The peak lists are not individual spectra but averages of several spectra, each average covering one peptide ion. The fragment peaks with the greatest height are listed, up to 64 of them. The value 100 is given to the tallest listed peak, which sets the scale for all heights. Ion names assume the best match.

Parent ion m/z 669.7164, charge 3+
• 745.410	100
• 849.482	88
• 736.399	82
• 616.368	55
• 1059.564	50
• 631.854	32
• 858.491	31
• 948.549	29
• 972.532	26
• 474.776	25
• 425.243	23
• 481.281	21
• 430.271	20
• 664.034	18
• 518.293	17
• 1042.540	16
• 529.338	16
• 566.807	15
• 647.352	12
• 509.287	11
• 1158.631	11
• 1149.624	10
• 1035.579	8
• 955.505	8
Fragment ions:
430.271	y4
529.338	y5 +V
616.368	y6 +S
745.410	y7 +E
858.491	y8 +L
972.532	y9 +N
1059.564	y10 +S
1158.631	y11 +V
481.281	b4
736.399	b7 +PSA
849.482	b8 +L
425.243	b8++
948.549	b9 +V
474.776	b9++
1035.579	b10 +S
518.293	b10++
1149.624	b11 +N
631.854	b12++ +L
955.505	y9-NH3
1042.540	y10-NH3
647.352	b6-H2O
509.287	b10-H2O++
664.034	precursor-NH3+++
Sequence: RNPLPSALVSNLESVLAAR
Posterior probability: 0.99
Order not shown by the fragments: R1-L4, P5-A7, L16-R19

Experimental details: Material from Zea mays was analysed. Fragmentation technique: CID.